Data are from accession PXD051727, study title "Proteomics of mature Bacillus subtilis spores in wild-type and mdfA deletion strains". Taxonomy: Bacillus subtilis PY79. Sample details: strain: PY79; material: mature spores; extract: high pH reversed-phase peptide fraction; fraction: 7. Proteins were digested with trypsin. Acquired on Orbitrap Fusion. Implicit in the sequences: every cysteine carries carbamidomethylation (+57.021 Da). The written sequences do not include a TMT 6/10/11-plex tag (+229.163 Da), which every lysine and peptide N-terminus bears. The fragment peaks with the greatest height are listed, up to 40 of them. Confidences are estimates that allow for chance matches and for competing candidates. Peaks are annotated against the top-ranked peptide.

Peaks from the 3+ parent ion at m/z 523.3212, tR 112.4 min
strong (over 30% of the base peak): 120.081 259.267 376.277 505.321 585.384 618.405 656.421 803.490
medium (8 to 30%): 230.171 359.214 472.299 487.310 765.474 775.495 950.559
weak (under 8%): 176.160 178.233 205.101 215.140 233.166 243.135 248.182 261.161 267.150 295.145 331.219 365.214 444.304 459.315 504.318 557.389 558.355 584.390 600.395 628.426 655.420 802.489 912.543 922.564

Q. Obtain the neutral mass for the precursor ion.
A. (m/z − 1.00728) × 3 = 1566.942 Da.

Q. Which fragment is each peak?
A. y(1) at 376.277, y(2) at 505.321, y(3) at 618.405, y(4) at 765.474, y(5) at 912.543, b(1) at 359.214, b(2) at 472.299, b(3) at 585.384, b(4) at 656.421, b(5) at 803.490, b(6) at 950.559, y(2)-H2O at 487.310, y(3)-H2O at 600.395, a(1) at 331.219, a(2) at 444.304, a(3) at 557.389, a(4) at 628.426, a(5) at 775.495, a(6) at 922.564, internal-LE-CO at 215.140, internal-FL-CO at 233.166, internal-LE at 243.135, internal-FL at 261.161, internal-FF-CO at 267.150, internal-FF at 295.145, immonium F at 120.081, whole tag at 230.171

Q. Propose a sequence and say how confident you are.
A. {"ELLAFFLEK": "very high, 99%"}

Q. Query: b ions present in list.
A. b1, b2, b3, b4, b5 and b6.